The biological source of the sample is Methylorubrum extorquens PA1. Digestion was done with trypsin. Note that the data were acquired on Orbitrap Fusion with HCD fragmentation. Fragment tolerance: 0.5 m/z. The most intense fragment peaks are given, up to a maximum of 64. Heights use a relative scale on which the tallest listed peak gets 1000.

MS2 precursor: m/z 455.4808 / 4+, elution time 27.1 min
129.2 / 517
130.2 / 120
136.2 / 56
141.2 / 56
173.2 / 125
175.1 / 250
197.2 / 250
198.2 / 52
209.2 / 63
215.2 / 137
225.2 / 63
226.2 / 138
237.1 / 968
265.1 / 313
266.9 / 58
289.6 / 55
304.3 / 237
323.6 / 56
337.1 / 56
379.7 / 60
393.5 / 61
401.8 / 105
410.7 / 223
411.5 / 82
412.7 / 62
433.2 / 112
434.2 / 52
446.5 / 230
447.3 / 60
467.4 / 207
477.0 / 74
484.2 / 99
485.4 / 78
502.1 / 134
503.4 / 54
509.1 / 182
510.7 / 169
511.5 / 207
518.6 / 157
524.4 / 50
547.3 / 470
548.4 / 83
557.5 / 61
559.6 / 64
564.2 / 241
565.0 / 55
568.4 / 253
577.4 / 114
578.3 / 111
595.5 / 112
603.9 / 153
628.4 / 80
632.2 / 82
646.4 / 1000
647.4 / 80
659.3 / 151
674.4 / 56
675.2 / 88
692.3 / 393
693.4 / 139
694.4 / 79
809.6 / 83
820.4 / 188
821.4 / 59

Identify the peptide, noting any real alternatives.
1. ELNKQADSIKQMEER, probability 0.99

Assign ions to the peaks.
- 175.1: y1
- 215.2: a2
- 225.2: b2-H2O
- 304.3: y2
- 410.7: y6++
- 433.2: y3
- 467.4: y7++
- 510.7: y8++
- 564.2: y4
- 568.4: y9++
- 603.9: y10++
- 628.4: b11++
- 675.2: y5-NH3
- 692.3: y5
- 693.4: y5 isotope
- 820.4: y6
- 821.4: y6 isotope

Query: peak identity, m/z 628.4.
Assignment for m/z 628.4: b11++, i.e. the first 11 residues (ELNKQADSIKQ), charge 2+.

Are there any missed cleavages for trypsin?
2 (after K4 and K10).

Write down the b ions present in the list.
b11.